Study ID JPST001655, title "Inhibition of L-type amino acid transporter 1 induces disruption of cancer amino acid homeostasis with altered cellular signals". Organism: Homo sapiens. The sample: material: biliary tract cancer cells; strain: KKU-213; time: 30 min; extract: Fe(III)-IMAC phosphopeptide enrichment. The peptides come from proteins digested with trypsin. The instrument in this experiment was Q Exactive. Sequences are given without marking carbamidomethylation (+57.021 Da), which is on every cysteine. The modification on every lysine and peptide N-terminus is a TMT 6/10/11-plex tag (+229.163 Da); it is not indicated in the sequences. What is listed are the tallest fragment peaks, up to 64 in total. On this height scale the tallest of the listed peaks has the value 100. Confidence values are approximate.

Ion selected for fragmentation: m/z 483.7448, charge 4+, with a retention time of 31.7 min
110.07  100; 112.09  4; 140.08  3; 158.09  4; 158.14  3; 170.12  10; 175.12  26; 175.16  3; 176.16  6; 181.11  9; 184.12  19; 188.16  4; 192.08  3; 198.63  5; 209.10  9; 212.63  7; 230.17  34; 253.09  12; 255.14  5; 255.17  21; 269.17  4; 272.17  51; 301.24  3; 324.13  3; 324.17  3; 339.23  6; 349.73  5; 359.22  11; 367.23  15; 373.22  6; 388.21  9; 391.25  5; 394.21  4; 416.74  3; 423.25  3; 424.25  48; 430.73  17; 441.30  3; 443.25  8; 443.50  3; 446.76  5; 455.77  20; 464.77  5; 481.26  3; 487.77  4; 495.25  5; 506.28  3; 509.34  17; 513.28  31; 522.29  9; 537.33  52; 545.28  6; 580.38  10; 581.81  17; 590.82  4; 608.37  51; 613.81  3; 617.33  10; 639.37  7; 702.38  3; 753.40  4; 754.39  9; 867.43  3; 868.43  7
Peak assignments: immonium H 110.07; immonium R-NH3 112.09; y1-NH3 158.09; y1 175.12; internal AH-CO 181.11; b1^2 184.12; internal AH 209.10; b2^2 212.63; cleaved tag 230.17; internal HD 253.09; y2-NH3 255.14; b3^2 269.17; y2 272.17; internal AHD 324.13; a1 339.23; y4-H3PO4^2 349.73; b1 367.23; b5^2 373.22; y5-H3PO4^2 423.25; b2 424.25; b6^2 430.73; y6-H3PO4^2 487.77; b7^2 495.25; a3 509.34; b3 537.33; y7-H3PO4^2 545.28; a4 580.38; b4 608.37; y8-H3PO4^2 613.81
Ranked matches:
#1 HGLAHDEM(ox)KS(ph)PR (prob. 0.99)
PTMs: oxidation on M8 and phosphorylation on S10 | Elemental formula: C73[13C]8H133N22[15N]2O26PS | Bond coverage: 9 of 11 | Protein's organism: Homo sapiens | Neutral mass: 1930.950 Da | Order taken from the database: M8-S10